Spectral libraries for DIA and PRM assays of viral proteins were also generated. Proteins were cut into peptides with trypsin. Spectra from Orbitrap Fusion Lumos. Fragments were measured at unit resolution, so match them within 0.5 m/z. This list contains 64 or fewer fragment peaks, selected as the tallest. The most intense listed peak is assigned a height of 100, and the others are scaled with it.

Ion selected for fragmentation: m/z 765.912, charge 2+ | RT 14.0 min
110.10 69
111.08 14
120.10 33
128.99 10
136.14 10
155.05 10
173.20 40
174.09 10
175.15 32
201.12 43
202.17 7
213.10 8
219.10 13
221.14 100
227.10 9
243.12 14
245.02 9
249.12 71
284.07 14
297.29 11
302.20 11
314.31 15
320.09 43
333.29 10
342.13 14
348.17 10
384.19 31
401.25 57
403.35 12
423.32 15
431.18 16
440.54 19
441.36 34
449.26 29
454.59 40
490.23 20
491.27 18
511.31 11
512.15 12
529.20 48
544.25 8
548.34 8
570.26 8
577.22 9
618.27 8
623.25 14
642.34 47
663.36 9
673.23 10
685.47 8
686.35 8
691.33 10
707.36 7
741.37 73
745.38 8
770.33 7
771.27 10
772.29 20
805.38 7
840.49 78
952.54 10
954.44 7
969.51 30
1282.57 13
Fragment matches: a2 at 221.14, y7 at 840.49, y6 at 741.37, b2 at 249.12, y3 at 401.25, y4 at 529.20, y5 at 642.34, b3 at 320.09, Imm-F at 120.10, y1 at 175.15, y3-NH3 at 384.19, y8 at 969.51, b4 at 449.26, b7-H2O at 772.29, b4-H2O at 431.18, y11 at 1282.57, y4-NH3 at 512.15, b3-H2O at 302.20, y4-H2O at 511.31, y8-NH3 at 952.54, b6-H2O at 673.23, b6 at 691.33, a6 at 663.36, b5-H2O at 544.25
Interpretation: TFAELEVVLQPER, firm
PTMs: none
Chemical formula: C69H111N17O22
Bond coverage: 10 of 12
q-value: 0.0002
Precursor neutral mass: 1529.809 Da
Residues the ladder does not order: T1-F2, P11-E12